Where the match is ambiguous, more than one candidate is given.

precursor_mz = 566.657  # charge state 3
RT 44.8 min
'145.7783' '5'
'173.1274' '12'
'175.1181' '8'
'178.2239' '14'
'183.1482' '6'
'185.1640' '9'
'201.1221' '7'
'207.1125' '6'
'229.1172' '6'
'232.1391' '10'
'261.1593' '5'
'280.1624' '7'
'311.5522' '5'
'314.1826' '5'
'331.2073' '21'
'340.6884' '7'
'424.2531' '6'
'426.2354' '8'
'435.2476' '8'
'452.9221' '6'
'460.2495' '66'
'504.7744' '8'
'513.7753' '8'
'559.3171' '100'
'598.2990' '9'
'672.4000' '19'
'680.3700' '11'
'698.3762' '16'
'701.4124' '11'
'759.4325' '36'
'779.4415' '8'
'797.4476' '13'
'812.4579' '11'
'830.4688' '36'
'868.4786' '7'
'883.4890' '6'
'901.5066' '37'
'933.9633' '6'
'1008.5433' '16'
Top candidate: EKALQQVAASLVEVGR
Estimated confidence: 99%
Other possibilities: nothing close
Modified residues: none
Share of listed intensity explained: 85%
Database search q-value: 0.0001
Residues whose order the peaks leave open: E1-Q6
Fragment annotation:
SL-CO internal	173.13
y(1)	175.12
SL internal	201.12
VE internal	229.12
y(2)	232.14
y(5)++	280.16
y(3)-NH3	314.18
y(3)	331.21
b(6)-H2O++	340.69
b(4)-H2O	424.25
b(8)-NH3++	426.24
y(4)	460.25
b(10)-H2O++	504.77
b(10)++	513.78
y(5)	559.32
y(6)	672.40
b(6)-H2O	680.37
b(6)	698.38
y(7)	759.43
b(7)-H2O	779.44
b(7)	797.45
y(8)-H2O	812.46
y(8)	830.47
b(8)	868.48
y(9)-H2O	883.49
y(9)	901.51
b(10)-H2O	1008.54

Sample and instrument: Derived from Mycolicibacterium smegmatis. The sample: material: cells; genotype: ApeB-FLAG; treatment: anhydrotetracycline induction; dose: 10 ng/mL anhydrotetracycline; time: stationary phase (24 h); medium: Middlebrook 7H9 with 0.2% glycerol and 0.05% Tween 80; extract: anti-FLAG immunoprecipitation eluate. Proteolysis was carried out with trypsin. Instrument: Orbitrap Fusion Lumos (fragmentation by HCD).